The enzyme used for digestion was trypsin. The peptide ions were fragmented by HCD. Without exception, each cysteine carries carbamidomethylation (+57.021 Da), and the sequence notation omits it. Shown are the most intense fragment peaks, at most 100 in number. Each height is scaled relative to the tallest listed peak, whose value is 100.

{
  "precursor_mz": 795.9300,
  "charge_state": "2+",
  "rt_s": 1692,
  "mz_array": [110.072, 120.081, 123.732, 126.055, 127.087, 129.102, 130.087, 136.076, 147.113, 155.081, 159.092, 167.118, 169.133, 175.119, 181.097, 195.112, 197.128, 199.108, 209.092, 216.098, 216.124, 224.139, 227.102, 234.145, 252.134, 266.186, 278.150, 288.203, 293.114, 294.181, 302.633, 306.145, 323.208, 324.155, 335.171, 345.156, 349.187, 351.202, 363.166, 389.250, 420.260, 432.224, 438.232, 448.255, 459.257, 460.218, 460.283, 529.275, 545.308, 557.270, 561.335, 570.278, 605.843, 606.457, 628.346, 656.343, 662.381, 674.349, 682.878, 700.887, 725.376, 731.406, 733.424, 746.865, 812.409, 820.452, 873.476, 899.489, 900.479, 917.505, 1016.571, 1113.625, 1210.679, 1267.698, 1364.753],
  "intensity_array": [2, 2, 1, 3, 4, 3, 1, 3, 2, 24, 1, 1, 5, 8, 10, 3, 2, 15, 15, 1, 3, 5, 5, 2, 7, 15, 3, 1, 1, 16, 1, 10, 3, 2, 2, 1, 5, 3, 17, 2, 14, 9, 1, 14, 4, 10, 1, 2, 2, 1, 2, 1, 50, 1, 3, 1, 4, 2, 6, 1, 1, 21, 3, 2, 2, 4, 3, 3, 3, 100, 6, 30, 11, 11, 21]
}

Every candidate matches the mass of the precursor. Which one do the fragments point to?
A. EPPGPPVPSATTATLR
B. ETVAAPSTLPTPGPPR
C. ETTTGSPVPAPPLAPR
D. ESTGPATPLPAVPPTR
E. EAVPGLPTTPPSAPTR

Answer: A
Matched b and y ions stand at 21 for A, 2 for B, 2 for C, 2 for D and 3 for E.

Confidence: 0.99
Fragment ions: 127.087 = PG-28 internal, 155.081 = PG internal, 167.118 = PP-28 internal, 169.133 = PV-28 internal, 175.119 = y1, 195.112 = PP internal, 197.128 = PV internal, 199.108 = a2, 209.092 = b2-18, 227.102 = b2, 252.134 = PPG internal, 288.203 = y2, 294.181 = PPV internal, 306.145 = b3-18, 324.155 = b3, 349.187 = PPGP internal, 351.202 = GPPV internal, 363.166 = b4-18, 389.250 = y3, 448.255 = PGPPV internal, 459.257 = y9^2, 460.218 = b5-18, 460.283 = y4, 545.308 = PPGPPV internal, 557.270 = b6-18, 561.335 = y5, 605.843 = y12^2, 656.343 = b7-18, 662.381 = y6, 674.349 = b7, 682.878 = y14^2, 731.406 = y15^2, 733.424 = y7, 820.452 = y8, 899.489 = y9-18, 900.479 = y9-17, 917.505 = y9, 1016.571 = y10, 1113.625 = y11, 1210.679 = y12, 1267.698 = y13, 1364.753 = y14